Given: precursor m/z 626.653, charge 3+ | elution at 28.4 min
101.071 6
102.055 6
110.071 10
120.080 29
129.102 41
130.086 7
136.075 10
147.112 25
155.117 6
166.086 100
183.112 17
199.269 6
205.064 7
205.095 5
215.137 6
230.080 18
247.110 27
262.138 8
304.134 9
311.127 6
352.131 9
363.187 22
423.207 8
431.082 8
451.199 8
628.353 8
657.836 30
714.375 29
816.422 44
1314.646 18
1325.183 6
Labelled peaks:
m/z 147.112: y1 +K
m/z 262.138: y2 +D
m/z 363.187: y3 +T
m/z 1314.646: y13
m/z 657.836: y13^2
m/z 714.375: y14^2 +I
m/z 816.422: y16^2 +GF
m/z 247.110: b2 +VM[+15.9949]
m/z 304.134: b3 +G
m/z 451.199: b4 +F
m/z 129.102: y1-H2O
m/z 130.086: y1-NH3
m/z 183.112: b2-CH4SO
m/z 423.207: a4
m/z 205.064: internal M[+15.9949]G
m/z 205.095: internal GF
m/z 215.137: internal IT
m/z 352.131: internal M[+15.9949]GF
m/z 120.080: F immonium
Proposed peptides: {"VM[+15.9949]GFIGGTSDRPAPITDK": "90%"}
PTMs: oxidation on M2 | Formula: C81H132N22O27S | Calculated monoisotopic mass: 1876.9353 Da | Explained intensity: 65% | Bond coverage: 7 of 17 | Stretches of unproven order: V1-M2, G6-I15

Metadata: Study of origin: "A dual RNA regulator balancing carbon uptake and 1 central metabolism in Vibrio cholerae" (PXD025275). The sample under study is from Vibrio cholerae O1 biovar El Tor str. N16961. Conditions of this sample: material: cell lysate immunoprecipitate; genotype: wild type with empty vector control; treatment: anti-FLAG pull-down; medium: LB; time: mid-log phase. The protease used was trypsin. Spectra were recorded on Q Exactive Plus using HCD fragmentation.